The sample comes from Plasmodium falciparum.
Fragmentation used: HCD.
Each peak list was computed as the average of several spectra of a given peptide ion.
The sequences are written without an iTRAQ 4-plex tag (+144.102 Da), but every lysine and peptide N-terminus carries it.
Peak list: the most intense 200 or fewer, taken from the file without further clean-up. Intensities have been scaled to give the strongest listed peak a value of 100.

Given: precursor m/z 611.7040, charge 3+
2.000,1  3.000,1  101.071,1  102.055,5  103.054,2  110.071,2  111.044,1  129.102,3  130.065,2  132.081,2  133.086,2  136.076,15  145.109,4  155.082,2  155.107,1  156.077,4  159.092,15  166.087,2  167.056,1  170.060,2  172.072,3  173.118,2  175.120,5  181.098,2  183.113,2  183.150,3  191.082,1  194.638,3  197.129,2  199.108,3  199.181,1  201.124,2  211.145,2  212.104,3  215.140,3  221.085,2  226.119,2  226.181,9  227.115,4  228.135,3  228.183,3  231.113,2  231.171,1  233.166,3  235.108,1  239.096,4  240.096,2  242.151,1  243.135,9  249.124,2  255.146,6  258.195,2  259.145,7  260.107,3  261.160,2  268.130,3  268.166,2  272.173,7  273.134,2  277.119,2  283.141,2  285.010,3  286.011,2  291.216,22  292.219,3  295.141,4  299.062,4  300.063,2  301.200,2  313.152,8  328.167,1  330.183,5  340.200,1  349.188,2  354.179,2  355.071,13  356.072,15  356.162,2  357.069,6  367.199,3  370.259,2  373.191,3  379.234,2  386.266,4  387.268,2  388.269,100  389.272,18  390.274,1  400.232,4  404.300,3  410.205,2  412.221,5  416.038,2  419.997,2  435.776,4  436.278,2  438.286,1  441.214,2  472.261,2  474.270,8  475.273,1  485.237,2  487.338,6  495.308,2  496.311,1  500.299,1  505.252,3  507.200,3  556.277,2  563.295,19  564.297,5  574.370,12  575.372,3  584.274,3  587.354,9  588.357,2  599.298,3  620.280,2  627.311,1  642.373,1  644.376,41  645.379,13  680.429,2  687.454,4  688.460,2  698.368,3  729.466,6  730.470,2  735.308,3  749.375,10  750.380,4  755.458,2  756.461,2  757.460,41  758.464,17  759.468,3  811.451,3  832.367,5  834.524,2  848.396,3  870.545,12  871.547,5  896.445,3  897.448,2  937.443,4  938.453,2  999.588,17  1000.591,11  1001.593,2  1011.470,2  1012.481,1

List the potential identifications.
LSELGIIEFLSVPK
Match confidence: 99%

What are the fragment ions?
y2+ at 388.269, b5+ at 644.376, b6+ at 757.460, y1+ at 291.216, y2+ 13C at 389.272, b8+ at 999.588, b6+ 13C at 758.464, b5+ 13C at 645.379, y4+ at 574.370, b7+ at 870.545, b8+ 13C at 1000.591, b4+ at 587.354, int. EL at 243.135, b3+ at 474.270, a6+ at 729.466, y3+ at 487.338, b7+ 13C at 871.547, E immonium at 102.055, y5+ at 687.454, intact tag at 145.109, int. EL-CO at 215.140, b6+ 13C2 at 759.468, int. FL-CO at 233.166, y4+ 13C at 575.372, y1+ 13C at 292.219, y2++ at 194.638, a6+ 13C at 730.470, int. EF-CO at 249.124, y6+ at 834.524, y2-H2O+ at 370.259, b4+ 13C at 588.357, int. LS at 201.124, int. LS-H2O at 183.113, b8+ 13C2 at 1001.593, b1+ at 258.195, int. VP at 197.129, y11++ at 680.429, int. FL at 261.160, int. EF at 277.119, y5+ 13C at 688.460, y2+ 13C2 at 390.274, b3+ 13C at 475.273

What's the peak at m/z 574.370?
The annotation at m/z 574.370 is y4+, which stands for the last 4 residues (SVPK), charge 1+.

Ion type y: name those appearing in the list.
y1, y2, y3, y4, y5, y6 and y11.